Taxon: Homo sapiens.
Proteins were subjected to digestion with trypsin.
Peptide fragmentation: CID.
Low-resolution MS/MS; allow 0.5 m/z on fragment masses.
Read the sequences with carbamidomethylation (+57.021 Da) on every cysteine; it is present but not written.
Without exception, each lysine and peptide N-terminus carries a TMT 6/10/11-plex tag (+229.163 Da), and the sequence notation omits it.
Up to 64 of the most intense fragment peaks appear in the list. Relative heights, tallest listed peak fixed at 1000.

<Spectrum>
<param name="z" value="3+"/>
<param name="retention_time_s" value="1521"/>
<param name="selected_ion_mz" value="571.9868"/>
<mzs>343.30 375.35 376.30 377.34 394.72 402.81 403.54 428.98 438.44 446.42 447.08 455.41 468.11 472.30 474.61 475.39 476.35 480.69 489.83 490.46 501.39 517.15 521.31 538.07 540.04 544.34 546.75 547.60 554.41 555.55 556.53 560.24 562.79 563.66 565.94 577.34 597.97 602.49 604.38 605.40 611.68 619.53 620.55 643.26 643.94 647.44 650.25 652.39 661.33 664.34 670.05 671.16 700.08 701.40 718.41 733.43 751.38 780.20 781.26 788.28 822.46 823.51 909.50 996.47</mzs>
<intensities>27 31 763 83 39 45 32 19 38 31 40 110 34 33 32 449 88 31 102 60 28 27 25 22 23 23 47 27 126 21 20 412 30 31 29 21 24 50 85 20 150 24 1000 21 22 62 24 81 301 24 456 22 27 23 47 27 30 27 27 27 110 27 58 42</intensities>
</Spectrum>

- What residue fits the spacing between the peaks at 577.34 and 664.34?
  It works out to 87.00, which fits serine (S) (residue mass 87.03).

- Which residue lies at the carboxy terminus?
  Lysine, i.e. K.

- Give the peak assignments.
  376.30 = y1 +K | 475.39 = y2 +V | 604.38 = y3 +E | 718.41 = y4 +N | 343.30 = b1 +L | 577.34 = b3 +FS | 664.34 = b4 +S | 751.38 = b5 +S | 822.46 = b6 +A | 909.50 = b7 +S | 455.41 = b7 2+ | 996.47 = b8 +S | 620.55 = b10 2+ +NE | 670.05 = b11 2+ +V | 701.40 = y4-NH3 | 472.30 = b2-H2O | 733.43 = b5-H2O | 489.83 = b8-H2O 2+ | 377.34 = y1 isotope | 476.35 = y2 isotope | 605.40 = y3 isotope | 823.51 = b6 isotope

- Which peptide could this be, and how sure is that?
  LFSSSASSNEVK (prob. 99%)

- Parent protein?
  Uncharacterized protein KIAA1671 (KIAA1671, Q9BY89), residues 514 to 525.